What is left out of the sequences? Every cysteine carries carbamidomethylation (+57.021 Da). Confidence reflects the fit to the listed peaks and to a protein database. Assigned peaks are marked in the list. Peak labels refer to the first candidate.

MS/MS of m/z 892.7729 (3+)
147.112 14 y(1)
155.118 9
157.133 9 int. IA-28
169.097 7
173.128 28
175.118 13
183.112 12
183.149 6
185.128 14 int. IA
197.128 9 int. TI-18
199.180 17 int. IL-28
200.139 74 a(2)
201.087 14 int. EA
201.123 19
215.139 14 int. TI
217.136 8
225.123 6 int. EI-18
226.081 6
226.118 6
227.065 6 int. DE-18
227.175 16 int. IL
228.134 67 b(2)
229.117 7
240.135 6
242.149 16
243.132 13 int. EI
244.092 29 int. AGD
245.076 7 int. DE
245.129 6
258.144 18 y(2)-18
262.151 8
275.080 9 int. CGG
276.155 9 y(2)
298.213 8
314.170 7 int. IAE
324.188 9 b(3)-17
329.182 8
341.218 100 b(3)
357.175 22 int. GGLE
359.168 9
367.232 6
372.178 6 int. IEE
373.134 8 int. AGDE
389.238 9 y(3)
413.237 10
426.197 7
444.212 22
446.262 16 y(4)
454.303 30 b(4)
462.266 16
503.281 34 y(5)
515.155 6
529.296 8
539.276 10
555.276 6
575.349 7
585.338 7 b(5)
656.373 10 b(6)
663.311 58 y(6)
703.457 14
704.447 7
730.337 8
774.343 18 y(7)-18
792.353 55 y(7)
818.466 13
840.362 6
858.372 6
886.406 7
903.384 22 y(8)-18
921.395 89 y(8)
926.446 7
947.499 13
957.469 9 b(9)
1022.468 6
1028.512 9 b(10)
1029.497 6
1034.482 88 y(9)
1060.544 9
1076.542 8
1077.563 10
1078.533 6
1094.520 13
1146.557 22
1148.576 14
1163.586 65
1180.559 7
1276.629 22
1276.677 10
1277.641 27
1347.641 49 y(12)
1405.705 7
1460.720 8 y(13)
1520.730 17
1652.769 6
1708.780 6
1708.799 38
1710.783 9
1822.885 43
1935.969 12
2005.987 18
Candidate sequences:
  NILIMAGDEASTIAEIIEECGGLEK (0.99)
Formula: C113H190N28O42S2; Precursor error: -2.4 ppm; Share of listed intensity explained: 58%; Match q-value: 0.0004; Neutral mass: 2675.297 Da

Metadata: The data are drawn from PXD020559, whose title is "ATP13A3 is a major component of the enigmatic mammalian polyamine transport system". Organism: Cricetulus griseus. Sample details: strain: CHO cells; material: cells; extract: membrane fraction. Peptides were produced with trypsin as the protease. The mass spectrometer used for acquisition was Q Exactive HF. Fragment m/z values are singly charged equivalents where a charge could be assigned, and as recorded otherwise.